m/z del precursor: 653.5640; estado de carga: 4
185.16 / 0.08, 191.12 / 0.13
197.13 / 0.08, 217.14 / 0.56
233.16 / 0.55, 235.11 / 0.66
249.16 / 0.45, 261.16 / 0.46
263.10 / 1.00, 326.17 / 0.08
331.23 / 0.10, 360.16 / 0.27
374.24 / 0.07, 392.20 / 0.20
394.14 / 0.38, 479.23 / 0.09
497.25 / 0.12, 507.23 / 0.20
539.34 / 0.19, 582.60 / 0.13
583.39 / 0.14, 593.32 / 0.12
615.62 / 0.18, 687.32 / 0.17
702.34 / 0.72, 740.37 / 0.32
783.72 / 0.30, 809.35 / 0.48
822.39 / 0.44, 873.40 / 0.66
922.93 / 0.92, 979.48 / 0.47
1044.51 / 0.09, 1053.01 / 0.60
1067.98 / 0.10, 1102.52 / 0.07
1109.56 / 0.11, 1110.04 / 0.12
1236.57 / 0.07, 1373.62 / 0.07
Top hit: FDMIFIVKDEHNEERDMMLAK
Assignment confidence: 0.99
Intensity explained: 75%
Precursor neutral mass: 2610.227 Da
Peak annotations: [(263.10, "b2"), (922.93, "y15^2"), (702.34, "y17^3"), (873.40, "y14^2"), (235.11, "a2"), (1053.01, "y17^2"), (233.16, "int. IF-CO"), (809.35, "y13^2"), (979.48, "y16^2"), (261.16, "int. IF"), (394.14, "b3"), (783.72, "y19^3"), (360.16, "int. DMI"), (392.20, "int. MIF"), (507.23, "b4"), (615.62, "y15^3"), (687.32, "y11^2"), (582.60, "y14^3"), (497.25, "y8^2"), (593.32, "y5"), (331.23, "y3"), (479.23, "a4"), (374.24, "int. IFI"), (1236.57, "y10"), (1373.62, "y11")]

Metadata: In terms of species, the sample is from Mus musculus. Conditions of this sample: material: nuclear extract; extract: GFP-trap immunoprecipitate. Protease: trypsin. Instrument = Q Exactive HF-X; fragmentation = HCD.